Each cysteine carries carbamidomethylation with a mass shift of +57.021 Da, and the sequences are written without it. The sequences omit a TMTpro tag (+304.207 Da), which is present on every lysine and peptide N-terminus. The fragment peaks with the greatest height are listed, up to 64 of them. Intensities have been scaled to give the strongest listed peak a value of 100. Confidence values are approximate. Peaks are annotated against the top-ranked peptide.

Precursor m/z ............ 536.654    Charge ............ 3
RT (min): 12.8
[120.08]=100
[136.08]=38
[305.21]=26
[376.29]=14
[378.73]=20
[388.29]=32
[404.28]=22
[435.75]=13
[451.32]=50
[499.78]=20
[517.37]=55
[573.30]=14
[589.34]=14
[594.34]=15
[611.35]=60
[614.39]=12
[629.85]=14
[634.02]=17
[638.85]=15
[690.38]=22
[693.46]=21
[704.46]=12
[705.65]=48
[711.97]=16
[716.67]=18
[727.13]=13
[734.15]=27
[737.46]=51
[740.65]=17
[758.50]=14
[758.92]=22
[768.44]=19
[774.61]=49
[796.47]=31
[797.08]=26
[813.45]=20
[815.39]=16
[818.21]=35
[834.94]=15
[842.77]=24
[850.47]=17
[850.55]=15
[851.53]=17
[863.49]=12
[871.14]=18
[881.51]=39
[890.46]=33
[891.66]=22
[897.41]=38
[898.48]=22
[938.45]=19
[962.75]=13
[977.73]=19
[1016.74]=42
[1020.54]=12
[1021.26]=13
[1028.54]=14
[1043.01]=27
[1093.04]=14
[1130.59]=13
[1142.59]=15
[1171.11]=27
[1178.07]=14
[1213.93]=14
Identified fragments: 451.32 y1 +K, 611.35 y2 +C, 404.28 b1 +V, 517.37 b2 +L, 737.46 b4 +YG, 850.55 b5 +L, 594.34 y7-NH3^2, 376.29 a1, 120.08 F immonium, 136.08 Y immonium, 305.21 intact tag
Match: VLYGLFCK (confidence 99%)
Cleavages seen: 6 of 7
Residues whose order the peaks leave open: Y3-G4

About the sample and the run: The specimen is from Homo sapiens. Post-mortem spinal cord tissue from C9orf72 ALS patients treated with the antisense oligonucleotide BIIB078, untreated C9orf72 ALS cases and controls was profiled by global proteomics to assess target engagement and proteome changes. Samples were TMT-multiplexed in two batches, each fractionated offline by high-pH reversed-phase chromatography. Sample conditions: run type: fraction series; material: spinal cord tissue; extract: high-pH reversed-phase peptide fraction; fraction: 57. Peptides were produced with trypsin as the protease. The mass spectrometer used was Orbitrap Astral, with HCD as the fragmentation method.